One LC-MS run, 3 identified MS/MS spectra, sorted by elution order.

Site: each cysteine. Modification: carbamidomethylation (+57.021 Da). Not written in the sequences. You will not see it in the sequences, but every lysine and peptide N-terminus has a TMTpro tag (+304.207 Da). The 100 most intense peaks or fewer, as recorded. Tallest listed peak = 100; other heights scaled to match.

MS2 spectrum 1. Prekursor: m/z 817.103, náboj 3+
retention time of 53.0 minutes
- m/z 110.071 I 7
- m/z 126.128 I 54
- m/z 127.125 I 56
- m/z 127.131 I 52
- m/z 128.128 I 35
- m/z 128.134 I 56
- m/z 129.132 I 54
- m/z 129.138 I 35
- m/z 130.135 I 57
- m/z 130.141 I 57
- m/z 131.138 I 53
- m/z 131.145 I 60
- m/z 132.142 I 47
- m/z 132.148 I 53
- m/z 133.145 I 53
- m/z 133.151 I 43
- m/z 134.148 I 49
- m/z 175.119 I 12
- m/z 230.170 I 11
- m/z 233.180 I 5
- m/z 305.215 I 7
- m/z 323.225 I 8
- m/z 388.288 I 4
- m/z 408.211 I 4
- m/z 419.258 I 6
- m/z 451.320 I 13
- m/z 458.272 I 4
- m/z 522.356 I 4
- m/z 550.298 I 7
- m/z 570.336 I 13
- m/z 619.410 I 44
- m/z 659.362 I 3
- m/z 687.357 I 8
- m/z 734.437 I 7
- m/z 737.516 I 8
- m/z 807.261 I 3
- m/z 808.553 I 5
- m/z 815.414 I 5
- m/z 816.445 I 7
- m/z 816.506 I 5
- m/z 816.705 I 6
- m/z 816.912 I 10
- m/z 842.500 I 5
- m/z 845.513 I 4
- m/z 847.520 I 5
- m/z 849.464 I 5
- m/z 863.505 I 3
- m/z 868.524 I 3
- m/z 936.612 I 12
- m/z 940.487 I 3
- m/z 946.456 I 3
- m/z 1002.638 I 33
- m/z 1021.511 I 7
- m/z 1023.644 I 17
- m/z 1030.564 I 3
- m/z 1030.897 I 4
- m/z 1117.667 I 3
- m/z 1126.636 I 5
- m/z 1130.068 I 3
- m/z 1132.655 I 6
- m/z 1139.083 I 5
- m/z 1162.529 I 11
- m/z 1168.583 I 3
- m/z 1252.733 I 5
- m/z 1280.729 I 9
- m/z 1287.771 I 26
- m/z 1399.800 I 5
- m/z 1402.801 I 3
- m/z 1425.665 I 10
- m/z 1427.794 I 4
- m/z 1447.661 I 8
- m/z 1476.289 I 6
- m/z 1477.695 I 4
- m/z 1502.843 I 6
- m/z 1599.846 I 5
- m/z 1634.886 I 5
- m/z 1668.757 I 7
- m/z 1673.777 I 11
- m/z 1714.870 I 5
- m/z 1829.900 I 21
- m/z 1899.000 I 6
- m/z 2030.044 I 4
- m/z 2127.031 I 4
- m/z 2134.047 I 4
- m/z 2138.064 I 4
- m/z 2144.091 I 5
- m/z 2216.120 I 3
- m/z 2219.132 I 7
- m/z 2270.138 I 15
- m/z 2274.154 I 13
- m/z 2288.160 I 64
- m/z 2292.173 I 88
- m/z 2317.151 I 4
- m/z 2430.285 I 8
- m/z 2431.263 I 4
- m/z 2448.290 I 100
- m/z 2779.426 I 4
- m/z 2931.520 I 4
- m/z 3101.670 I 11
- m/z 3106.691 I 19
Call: NMHQMTDGLDKPGQIR - 0.99
Modified residues: only the fixed ones
Theoretical neutral mass: 2448.2863 Da
Share of listed intensity explained: 58%
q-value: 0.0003
Protein: Sodium- and chloride-dependent GABA transporter 1 (Slc6a1, P23978)
Species: Rattus norvegicus
Precursor neutral mass: 2448.287 Da
Peak labels: 110.071 -> immonium H, 126.128 -> reporter, 127.125 -> reporter, 127.131 -> reporter, 128.128 -> reporter, 128.134 -> reporter, 129.132 -> reporter, 129.138 -> reporter, 130.135 -> reporter, 130.141 -> reporter, 131.138 -> reporter, 131.145 -> reporter, 132.142 -> reporter, 132.148 -> reporter, 133.145 -> reporter, 133.151 -> reporter, 134.148 -> reporter, 175.119 -> y1, 305.215 -> whole tag, 408.211 -> b4²⁺, 419.258 -> b1, 550.298 -> b2, 570.336 -> y5, 659.362 -> a3, 687.357 -> b3, 815.414 -> b4, 940.487 -> b11²⁺, 946.456 -> b5, 1002.638 -> y6, 1117.667 -> y7, 1162.529 -> b7, 1287.771 -> y9, 1402.801 -> y10, 1447.661 -> b10, 1634.886 -> y12, 2144.091 -> b14-H2O

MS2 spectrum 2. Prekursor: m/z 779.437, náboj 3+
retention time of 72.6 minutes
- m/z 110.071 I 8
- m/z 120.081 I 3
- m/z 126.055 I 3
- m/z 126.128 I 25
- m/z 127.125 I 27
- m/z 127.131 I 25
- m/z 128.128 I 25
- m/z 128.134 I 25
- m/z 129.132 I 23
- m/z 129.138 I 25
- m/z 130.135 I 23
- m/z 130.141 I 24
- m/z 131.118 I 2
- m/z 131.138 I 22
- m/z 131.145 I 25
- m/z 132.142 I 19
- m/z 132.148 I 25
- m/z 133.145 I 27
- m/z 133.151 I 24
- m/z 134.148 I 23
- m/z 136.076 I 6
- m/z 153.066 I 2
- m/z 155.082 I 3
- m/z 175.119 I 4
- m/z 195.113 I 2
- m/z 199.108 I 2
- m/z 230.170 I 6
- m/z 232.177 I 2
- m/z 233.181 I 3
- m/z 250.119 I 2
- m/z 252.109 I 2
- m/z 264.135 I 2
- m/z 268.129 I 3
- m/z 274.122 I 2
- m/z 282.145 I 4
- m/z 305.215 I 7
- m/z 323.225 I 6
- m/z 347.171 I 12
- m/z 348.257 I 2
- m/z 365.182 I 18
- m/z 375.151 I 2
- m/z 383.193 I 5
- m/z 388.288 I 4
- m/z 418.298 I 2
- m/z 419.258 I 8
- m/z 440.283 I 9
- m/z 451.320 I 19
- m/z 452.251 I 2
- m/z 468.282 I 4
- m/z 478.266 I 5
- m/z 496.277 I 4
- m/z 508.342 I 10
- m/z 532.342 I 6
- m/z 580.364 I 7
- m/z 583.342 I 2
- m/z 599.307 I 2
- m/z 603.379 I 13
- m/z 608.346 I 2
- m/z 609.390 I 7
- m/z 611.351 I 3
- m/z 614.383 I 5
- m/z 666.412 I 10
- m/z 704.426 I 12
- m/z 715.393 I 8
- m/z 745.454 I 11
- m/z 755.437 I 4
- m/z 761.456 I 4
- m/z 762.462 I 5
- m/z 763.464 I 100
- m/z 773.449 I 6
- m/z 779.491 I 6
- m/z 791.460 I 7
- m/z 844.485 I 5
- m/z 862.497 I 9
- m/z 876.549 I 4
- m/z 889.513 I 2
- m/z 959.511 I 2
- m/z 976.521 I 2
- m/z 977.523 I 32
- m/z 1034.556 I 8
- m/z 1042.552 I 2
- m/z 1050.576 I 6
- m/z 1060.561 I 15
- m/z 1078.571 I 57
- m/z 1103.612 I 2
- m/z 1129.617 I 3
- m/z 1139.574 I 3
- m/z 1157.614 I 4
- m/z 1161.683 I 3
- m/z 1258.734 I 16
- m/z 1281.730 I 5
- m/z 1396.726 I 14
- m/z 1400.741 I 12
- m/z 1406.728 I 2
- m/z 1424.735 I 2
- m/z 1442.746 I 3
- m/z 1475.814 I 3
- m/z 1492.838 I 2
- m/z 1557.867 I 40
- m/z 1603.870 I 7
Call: NLATSADTPPSTIPGTGK - 0.99
Modified residues: only the fixed ones
Theoretical neutral mass: 2335.2880 Da
Share of listed intensity explained: 74%
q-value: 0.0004
Precursor neutral mass: 2335.289 Da
Peak labels: 126.128 -> reporter, 127.125 -> reporter, 127.131 -> reporter, 128.128 -> reporter, 128.134 -> reporter, 129.132 -> reporter, 129.138 -> reporter, 130.135 -> reporter, 130.141 -> reporter, 131.138 -> reporter, 131.145 -> reporter, 132.142 -> reporter, 132.148 -> reporter, 133.145 -> reporter, 133.151 -> reporter, 134.148 -> reporter, 155.082 -> int. PG, 195.113 -> int. PP, 199.108 -> int. TP, 264.135 -> int. PPS-H2O, 282.145 -> int. PPS, 305.215 -> whole tag, 375.151 -> int. TSAD, 383.193 -> int. TPPS, 419.258 -> b1, 451.320 -> y1, 496.277 -> int. PPSTI, 508.342 -> y2, 532.342 -> b2, 603.379 -> b3, 609.390 -> y3, 666.412 -> y4, 704.426 -> b4, 745.454 -> y5-H2O, 763.464 -> y5, 773.449 -> b5-H2O, 791.460 -> b5, 844.485 -> b6-H2O, 862.497 -> b6, 876.549 -> y6, 977.523 -> b7, 1050.576 -> a8, 1060.561 -> b8-H2O, 1078.571 -> b8, 1157.614 -> b9-H2O, 1161.683 -> y9, 1258.734 -> y10, 1442.746 -> b12-H2O

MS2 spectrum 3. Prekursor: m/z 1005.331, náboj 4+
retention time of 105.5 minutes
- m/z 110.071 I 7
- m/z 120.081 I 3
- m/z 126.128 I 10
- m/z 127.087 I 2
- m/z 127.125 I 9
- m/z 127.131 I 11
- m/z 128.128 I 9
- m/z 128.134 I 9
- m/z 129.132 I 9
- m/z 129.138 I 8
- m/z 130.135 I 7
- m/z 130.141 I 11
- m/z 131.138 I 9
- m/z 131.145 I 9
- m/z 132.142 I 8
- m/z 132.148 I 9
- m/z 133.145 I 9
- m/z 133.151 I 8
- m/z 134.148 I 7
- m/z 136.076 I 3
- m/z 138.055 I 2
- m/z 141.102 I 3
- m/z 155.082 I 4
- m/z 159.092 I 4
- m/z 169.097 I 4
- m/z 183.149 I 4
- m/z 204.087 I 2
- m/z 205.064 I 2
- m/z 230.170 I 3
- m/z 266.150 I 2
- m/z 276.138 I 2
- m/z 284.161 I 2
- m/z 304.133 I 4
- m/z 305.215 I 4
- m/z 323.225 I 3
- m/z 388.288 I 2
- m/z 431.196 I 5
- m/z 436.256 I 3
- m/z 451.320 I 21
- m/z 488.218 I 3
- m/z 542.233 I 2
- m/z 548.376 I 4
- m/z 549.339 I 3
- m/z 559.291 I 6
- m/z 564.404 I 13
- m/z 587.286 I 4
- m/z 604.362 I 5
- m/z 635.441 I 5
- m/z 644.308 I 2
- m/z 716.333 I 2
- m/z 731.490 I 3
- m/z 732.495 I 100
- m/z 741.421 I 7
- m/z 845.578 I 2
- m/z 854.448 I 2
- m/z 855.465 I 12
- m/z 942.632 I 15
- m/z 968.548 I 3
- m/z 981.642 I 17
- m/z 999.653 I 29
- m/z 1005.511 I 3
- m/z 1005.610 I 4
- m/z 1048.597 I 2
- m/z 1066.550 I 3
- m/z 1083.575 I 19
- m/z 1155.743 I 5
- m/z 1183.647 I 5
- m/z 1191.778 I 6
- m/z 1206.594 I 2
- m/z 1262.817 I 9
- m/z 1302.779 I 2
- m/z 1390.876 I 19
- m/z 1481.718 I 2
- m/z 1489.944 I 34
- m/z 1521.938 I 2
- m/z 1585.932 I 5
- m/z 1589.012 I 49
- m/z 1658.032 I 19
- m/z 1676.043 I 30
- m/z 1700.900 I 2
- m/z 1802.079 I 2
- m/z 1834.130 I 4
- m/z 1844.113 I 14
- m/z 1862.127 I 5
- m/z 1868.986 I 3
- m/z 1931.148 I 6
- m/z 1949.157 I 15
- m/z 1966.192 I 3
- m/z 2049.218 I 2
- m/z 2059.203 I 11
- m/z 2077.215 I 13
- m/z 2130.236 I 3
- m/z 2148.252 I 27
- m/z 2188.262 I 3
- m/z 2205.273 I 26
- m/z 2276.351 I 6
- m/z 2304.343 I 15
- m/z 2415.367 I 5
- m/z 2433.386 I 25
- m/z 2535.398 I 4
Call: MLKPLAQVVSWSQAGVEPSVM(+15.99)GVGPIPAIK - 0.99
Modified residues: oxidation on M21
Theoretical neutral mass: 4017.2981 Da
Share of listed intensity explained: 85%
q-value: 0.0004
Precursor neutral mass: 4017.295 Da
Peak labels: 126.128 -> reporter, 127.087 -> int. GP-CO, 127.125 -> reporter, 127.131 -> reporter, 128.128 -> reporter, 128.134 -> reporter, 129.132 -> reporter, 129.138 -> reporter, 130.135 -> reporter, 130.141 -> reporter, 131.138 -> reporter, 131.145 -> reporter, 132.142 -> reporter, 132.148 -> reporter, 133.145 -> reporter, 133.151 -> reporter, 134.148 -> reporter, 141.102 -> int. PA-CO, 155.082 -> int. GP, 159.092 -> immonium W, 169.097 -> int. PA, 205.064 -> int. M(+15.99)G, 266.150 -> int. PSV-H2O, 284.161 -> int. PSV, 304.133 -> int. VM(+15.99)G, 305.215 -> whole tag, 431.196 -> int. PSVM(+15.99), 436.256 -> b1, 451.320 -> y1, 488.218 -> int. PSVM(+15.99)G, 549.339 -> b2, 564.404 -> y2, 587.286 -> int. PSVM(+15.99)GV, 635.441 -> y3, 732.495 -> y4, 845.578 -> y5, 942.632 -> y6, 981.642 -> b3, 999.653 -> y7, 1155.743 -> y9, 1191.778 -> b5, 1262.817 -> b6, 1302.779 -> y10, 1390.876 -> b7, 1489.944 -> b8, 1521.938 -> y13-CH4SO, 1585.932 -> y13, 1589.012 -> b9, 1658.032 -> b10-H2O, 1676.043 -> b10, 1834.130 -> a11, 1844.113 -> b11-H2O, 1862.127 -> b11, 1931.148 -> b12-H2O, 1949.157 -> b12, 2049.218 -> a13, 2059.203 -> b13-H2O, 2077.215 -> b13, 2130.236 -> b14-H2O, 2148.252 -> b14, 2188.262 -> b15-NH3, 2205.273 -> b15, 2276.351 -> a16, 2304.343 -> b16, 2415.367 -> b17-H2O, 2433.386 -> b17

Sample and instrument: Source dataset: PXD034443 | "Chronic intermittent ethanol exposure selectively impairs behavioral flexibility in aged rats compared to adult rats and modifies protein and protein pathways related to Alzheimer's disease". Source organism: Rattus norvegicus. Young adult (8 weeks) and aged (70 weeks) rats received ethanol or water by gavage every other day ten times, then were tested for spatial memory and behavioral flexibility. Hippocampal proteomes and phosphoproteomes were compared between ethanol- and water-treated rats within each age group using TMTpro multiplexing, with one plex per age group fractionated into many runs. Conditions of this sample: material: hippocampus; time: young adult (8 weeks old at start); tmt mix: ethanol gavage and water gavage rats; fraction: 4. Cleaved with trypsin. Measured on Q Exactive HF.